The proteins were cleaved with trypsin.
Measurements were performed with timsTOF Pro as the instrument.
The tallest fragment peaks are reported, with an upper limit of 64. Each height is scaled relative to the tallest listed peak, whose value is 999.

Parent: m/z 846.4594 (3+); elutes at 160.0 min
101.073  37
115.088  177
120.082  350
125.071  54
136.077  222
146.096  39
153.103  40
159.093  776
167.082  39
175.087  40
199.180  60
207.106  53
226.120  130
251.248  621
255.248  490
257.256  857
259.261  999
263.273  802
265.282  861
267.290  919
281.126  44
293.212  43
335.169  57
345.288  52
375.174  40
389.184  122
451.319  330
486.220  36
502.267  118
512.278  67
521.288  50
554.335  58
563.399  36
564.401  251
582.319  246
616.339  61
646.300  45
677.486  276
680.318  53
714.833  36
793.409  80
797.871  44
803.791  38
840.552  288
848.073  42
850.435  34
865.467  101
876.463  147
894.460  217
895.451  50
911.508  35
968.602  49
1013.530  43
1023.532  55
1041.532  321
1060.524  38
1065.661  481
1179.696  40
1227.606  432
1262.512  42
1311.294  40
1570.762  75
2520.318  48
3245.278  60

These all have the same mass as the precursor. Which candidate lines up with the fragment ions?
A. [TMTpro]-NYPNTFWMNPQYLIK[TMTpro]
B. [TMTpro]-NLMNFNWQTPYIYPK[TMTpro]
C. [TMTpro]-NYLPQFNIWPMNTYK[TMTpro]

Choice A ([TMTpro]-NYPNTFWMNPQYLIK[TMTpro]). How many b and y ions match? 12 for A, 1 for B and 2 for C.

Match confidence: 0.99
Fragment ions:
  451.32 y1 +K[TMTpro]
  564.40 y2 +I
  677.49 y3 +L
  840.55 y4 +Y
  968.60 y5 +Q
  1065.66 y6 +P
  1179.70 y7 +N
  582.32 b2 +[TMTpro]-NY
  793.41 b4 +PN
  894.46 b5 +T
  1041.53 b6 +F
  1227.61 b7 +W
  1013.53 a6
  502.27 internal PQYL
  646.30 internal PNTFW
  120.08 immonium F
  136.08 immonium Y
  159.09 immonium W